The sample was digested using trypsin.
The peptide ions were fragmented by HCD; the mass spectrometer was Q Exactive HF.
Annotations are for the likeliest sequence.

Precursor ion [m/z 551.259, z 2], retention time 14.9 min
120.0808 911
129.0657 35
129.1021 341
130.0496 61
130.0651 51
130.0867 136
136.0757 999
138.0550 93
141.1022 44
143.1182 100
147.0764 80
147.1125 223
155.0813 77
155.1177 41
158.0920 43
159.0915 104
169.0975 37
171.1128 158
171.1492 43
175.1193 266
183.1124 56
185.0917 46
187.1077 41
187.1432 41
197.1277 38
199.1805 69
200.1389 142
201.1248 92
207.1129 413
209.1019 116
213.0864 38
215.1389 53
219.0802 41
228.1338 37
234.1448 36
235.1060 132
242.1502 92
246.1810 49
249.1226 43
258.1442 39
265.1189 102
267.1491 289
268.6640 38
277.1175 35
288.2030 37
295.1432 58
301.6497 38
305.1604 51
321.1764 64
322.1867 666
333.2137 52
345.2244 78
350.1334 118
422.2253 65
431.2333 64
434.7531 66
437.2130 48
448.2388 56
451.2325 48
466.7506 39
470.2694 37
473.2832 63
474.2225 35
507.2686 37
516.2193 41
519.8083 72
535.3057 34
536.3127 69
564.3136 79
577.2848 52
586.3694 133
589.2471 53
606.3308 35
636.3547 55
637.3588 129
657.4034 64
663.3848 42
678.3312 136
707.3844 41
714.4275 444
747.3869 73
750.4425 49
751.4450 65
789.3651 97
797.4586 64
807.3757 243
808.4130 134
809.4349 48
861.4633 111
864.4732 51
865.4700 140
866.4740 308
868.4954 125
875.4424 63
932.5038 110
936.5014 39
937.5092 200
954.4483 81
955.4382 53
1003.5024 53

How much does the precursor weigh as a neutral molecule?
1100.503 Da. Working: subtract the proton mass 1.00728 from the m/z, then multiply by 2.

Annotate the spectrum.
147.1125 is y1, 246.1810 is y2, 333.2137 is y3, 448.2388 is y4, 577.2848 is y5, 678.3312 is y6, 807.3757 is y7, 954.4483 is y8, 295.1432 is b2, 129.1021 is y1-18, 130.0867 is y1-17, 789.3651 is y7-18, 267.1491 is a2, 120.0808 is immonium F

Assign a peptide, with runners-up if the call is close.
FFETEDSVK, 0.99